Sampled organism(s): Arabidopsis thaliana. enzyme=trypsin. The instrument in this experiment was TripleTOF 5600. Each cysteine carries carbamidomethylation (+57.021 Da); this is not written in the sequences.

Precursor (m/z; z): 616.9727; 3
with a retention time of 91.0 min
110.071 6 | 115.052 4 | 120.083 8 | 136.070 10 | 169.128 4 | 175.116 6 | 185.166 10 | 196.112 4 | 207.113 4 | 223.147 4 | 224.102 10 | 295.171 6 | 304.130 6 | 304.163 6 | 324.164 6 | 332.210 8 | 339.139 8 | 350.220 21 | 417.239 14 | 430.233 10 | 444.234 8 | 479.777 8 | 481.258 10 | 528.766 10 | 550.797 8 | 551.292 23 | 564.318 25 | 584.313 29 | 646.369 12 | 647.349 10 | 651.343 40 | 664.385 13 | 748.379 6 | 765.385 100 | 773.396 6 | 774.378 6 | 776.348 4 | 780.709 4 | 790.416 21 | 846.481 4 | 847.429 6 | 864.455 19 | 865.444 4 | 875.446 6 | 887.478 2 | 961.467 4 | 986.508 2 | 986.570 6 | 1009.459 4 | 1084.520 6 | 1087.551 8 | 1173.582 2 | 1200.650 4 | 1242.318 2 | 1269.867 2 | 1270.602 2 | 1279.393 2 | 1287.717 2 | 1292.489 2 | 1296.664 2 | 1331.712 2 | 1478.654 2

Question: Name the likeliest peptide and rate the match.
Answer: VIHNSIGS(+79.97)PVNSFIER
ID confidence: 99%
Other candidates: none

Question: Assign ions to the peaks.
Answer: y1 (175.116), y2 (304.163), y3 (417.239), y4 (564.318), y5 (651.343), y6 (765.385), y7 (864.455), y8++ (481.258), b3 (350.220), b5 (551.292), b6 (664.385), b10 (1084.520), y7-NH3 (847.429), y10-H3PO4 (1087.551), y11-H3PO4 (1200.650), b3-H2O (332.210), b6-H2O (646.369), b6-NH3 (647.349), b8-H3PO4 (790.416), b9-H3PO4 (887.478), b9-H3PO4++ (444.234), b11-H3PO4++ (550.797), a2 (185.166), p-H3PO4+++ (584.313), internal-HNS (339.139), imm(H) (110.071), imm(F) (120.083)